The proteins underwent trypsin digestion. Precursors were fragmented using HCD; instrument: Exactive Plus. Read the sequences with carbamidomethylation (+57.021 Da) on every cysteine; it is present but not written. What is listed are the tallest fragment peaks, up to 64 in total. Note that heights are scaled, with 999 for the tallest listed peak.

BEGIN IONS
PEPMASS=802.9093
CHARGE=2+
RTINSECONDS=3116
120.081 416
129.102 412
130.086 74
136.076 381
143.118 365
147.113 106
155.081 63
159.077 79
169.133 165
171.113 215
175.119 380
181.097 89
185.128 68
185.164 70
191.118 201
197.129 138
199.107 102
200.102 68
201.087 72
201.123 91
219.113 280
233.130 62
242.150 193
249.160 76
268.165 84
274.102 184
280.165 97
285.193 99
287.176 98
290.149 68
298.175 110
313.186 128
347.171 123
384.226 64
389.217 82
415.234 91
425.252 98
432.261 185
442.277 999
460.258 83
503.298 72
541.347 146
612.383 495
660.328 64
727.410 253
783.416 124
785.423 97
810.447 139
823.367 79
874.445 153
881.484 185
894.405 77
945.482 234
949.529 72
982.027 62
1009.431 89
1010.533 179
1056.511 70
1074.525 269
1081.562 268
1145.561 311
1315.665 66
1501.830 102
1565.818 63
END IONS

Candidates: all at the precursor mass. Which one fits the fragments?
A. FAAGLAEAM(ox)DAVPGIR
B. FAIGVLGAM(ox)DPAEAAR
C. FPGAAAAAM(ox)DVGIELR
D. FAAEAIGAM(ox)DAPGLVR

Best fit: A
Series b and y, matched ions: 14 for A, 3 for B, 1 for C and 10 for D.

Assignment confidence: 0.99
Fragment assignments: 120.081 (immonium F); 143.118 (int GL-CO); 155.081 (int PG); 169.133 (int VP-CO); 171.113 (int GL); 175.119 (y1+); 185.128 (int LA); 191.118 (a2+); 197.129 (int VP); 200.102 (int AAG); 201.087 (int AE); 219.113 (b2+); 242.150 (int AGL); 268.165 (int AVP); 290.149 (b3+); 313.186 (int AAGL); 347.171 (b4+); 425.252 (y4-NH3+); 432.261 (a5+); 442.277 (y4+); 460.258 (b5+); 541.347 (y5+); 612.383 (y6+); 727.410 (y7+); 810.447 (y8-CH4SO+); 874.445 (y8+); 881.484 (y9-CH4SO+); 945.482 (y9+); 1056.511 (y10-H2O+); 1074.525 (y10+); 1081.562 (y11-CH4SO+); 1145.561 (y11+); 1315.665 (y13+)